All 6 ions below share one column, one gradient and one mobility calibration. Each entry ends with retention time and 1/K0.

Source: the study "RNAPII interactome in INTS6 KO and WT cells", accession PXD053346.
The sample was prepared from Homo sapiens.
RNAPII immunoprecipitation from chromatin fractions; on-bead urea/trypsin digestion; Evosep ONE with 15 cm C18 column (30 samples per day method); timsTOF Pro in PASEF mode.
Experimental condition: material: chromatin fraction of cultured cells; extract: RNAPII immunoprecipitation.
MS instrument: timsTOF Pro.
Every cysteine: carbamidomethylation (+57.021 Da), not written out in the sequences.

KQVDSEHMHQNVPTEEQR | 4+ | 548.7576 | 7.8 min | 0.793
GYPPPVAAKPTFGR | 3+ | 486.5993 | 17.9 min | 0.816
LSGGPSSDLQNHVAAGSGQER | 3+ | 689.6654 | 13.7 min | 0.864
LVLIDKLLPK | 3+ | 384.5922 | 32.4 min | 0.759
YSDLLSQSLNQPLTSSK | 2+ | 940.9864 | 29.1 min | 1.112
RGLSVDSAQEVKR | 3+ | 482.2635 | 10.3 min | 0.779